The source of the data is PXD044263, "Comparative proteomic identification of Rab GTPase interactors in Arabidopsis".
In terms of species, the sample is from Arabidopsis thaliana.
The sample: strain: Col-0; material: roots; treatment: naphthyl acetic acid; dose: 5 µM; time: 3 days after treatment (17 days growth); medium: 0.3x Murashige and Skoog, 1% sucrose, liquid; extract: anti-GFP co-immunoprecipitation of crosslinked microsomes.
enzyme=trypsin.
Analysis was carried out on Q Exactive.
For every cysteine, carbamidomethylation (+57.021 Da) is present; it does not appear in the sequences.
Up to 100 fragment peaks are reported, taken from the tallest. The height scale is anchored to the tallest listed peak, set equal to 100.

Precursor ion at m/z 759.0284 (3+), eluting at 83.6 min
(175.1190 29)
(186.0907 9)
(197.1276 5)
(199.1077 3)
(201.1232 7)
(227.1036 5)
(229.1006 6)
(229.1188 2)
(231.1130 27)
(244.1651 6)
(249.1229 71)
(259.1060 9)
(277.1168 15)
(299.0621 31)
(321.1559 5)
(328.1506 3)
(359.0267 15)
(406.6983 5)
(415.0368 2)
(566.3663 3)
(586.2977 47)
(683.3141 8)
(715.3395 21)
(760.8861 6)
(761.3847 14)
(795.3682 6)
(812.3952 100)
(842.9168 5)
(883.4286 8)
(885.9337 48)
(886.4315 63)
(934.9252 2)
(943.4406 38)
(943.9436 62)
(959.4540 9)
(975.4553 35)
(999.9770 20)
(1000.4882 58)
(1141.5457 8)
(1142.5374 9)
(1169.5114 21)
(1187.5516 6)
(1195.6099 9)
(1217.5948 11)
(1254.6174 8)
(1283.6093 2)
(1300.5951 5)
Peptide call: EFIDSYFREIYPETFYR (99%)
Modified residues: none
Monoisotopic mass: 2274.0633 Da
Matched intensity: 73%
Bond coverage: 11 of 16
Stretches of unproven order: E1-F2, S5-Y6, F7-R8, T14-Y16
Identified fragments: 175.1190 (y1+), 586.2977 (y4+), 715.3395 (y5+), 812.3952 (y6+), 406.6983 (y6++), 975.4553 (y7+), 1217.5948 (y9+), 760.8861 (y11++), 885.9337 (y13++), 943.4406 (y14++), 999.9770 (y15++), 277.1168 (b2+), 1187.5516 (b9+), 1300.5951 (b10+), 321.1559 (y2-NH3+), 795.3682 (y6-NH3+), 934.9252 (y14-NH3++), 259.1060 (b2-H2O+), 1169.5114 (b9-H2O+), 1283.6093 (b10-NH3+), 249.1229 (a2+), 199.1077 (PE-CO internal), 201.1232 (ID-CO internal), 227.1036 (PE internal), 229.1188 (ID internal), 328.1506 (PET internal), 886.4315 (y13++ 13C), 943.9436 (y14++ 13C)